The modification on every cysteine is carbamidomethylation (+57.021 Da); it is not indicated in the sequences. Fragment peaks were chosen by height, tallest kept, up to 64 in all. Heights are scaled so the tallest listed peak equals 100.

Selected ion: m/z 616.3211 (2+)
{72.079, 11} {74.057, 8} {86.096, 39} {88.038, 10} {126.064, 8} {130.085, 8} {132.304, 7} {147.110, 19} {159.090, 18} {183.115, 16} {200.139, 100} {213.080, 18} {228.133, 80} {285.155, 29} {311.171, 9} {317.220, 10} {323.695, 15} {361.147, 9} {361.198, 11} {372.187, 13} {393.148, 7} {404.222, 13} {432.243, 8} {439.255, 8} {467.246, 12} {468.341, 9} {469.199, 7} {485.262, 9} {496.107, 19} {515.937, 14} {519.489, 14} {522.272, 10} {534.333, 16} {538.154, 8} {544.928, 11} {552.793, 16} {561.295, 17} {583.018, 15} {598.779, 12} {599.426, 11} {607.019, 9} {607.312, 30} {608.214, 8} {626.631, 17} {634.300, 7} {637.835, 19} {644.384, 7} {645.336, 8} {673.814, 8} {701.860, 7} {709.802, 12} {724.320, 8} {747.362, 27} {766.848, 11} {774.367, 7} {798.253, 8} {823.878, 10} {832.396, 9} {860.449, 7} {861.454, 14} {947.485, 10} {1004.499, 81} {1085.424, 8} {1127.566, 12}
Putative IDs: {"NLGSLWEDLGK": "99%"}
Mods: none
Chemical formula: C55H86N14O18
Precursor error: +2.6 ppm
Bond coverage: 8 of 10
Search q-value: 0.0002
Protein match: Protein disulfide-isomerase 5-1 (L484_014410, W9RN46)
Order not fixed by the main ion series: N1-L2, L9-G10
Fragment ions: L/I immonium at 86.096, D immonium at 88.038, y1-NH3 at 130.085, y1 at 147.110, W immonium at 159.090, a2 at 200.139, b2 at 228.133, b3 at 285.155, y3 at 317.220, b4 at 372.187, y4 at 432.243, y5 at 561.295, precursor-H2O++ at 607.312, y6 at 747.362, y7 at 860.449, y8 at 947.485, y9 at 1004.499

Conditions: Taxonomy: Morus alba. Recorded for this sample: material: suspension culture cells; extract: total protein, phenol extraction, tryptic digest; treatment: control (unelicited); time: 24 h. Protein cleavage by trypsin. The spectra come from 6550 iFunnel Q-TOF LC/MS, and fragmentation was by CID.